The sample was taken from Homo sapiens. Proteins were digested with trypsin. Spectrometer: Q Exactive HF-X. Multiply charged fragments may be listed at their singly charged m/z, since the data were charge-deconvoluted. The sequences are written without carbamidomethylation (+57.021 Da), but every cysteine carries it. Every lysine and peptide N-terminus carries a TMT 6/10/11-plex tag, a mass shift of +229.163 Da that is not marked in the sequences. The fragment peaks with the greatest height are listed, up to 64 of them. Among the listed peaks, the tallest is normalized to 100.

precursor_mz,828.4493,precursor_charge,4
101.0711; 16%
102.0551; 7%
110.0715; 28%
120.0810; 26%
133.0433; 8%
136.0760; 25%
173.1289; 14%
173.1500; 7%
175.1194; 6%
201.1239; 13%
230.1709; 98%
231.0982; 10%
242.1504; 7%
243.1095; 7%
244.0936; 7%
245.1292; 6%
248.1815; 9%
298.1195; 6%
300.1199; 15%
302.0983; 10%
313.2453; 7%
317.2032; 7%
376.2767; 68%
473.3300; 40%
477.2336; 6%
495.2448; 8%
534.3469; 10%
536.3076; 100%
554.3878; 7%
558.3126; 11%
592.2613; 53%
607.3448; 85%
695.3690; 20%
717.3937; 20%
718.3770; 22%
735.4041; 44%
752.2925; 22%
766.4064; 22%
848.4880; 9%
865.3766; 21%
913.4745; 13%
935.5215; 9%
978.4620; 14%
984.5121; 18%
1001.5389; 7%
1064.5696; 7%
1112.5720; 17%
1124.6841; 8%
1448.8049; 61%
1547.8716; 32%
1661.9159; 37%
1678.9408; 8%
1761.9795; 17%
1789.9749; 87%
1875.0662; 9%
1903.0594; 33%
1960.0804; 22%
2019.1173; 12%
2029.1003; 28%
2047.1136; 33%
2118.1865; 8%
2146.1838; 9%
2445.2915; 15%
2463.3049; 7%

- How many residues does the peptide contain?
  Residues: 23.

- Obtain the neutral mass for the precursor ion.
  Using (m/z − 1.00728) × 4, the mass is 3309.768 Da.

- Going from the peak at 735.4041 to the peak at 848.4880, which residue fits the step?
  It works out to 113.0839, which fits leucine or isoleucine (L/I) (residue mass 113.0841).

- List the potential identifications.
  SCN[+0.9840]CLLLKVNQIGSVTESLQACK
Certainty: confident
Alternatives: none found

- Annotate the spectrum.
  * 536.3076 = y2+
* 230.1709 = intact tag
* 1789.9749 = b11+
* 607.3448 = y3+
* 376.2767 = y1+
* 1448.8049 = b8+
* 592.2613 = b3+
* 735.4041 = y4+
* 1661.9159 = b10+
* 1903.0594 = b12+
* 2047.1136 = b14+
* 1547.8716 = b9+
* 2029.1003 = b14-H2O+
* 718.3770 = y4-NH3+
* 752.2925 = b4+
* 1960.0804 = b13+
* 865.3766 = b5+
* 717.3937 = y4-H2O+
* 1761.9795 = a11+
* 101.0711 = Q immonium
* 2445.2915 = b18-H2O+
* 173.1289 = int. VT-CO
* 978.4620 = b6+
* 201.1239 = int. VT
* 2019.1173 = a14+
* 231.0982 = int. TE
* 2146.1838 = b15+
* 1875.0662 = a12+
* 935.5215 = y6+
* 848.4880 = y5+
* 133.0433 = C(cam) immonium
* 2118.1865 = a15+
* 242.1504 = int. QI
* 102.0551 = E immonium
* 1064.5696 = y7+
* 317.2032 = b1+
* 243.1095 = int. NQ
* 2463.3049 = b18+
* 477.2336 = b2+

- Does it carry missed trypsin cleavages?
  Yes, 1: after K8.

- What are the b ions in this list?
  b1, b2, b3, b4, b5, b6, b8, b9, b10, b11, b12, b13, b14, b15 and b18.

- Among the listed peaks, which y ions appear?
  y1, y2, y3, y4, y5, y6 and y7.

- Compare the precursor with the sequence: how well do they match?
  Referenced to the computed m/z of 828.4499, the error is -0.7 ppm.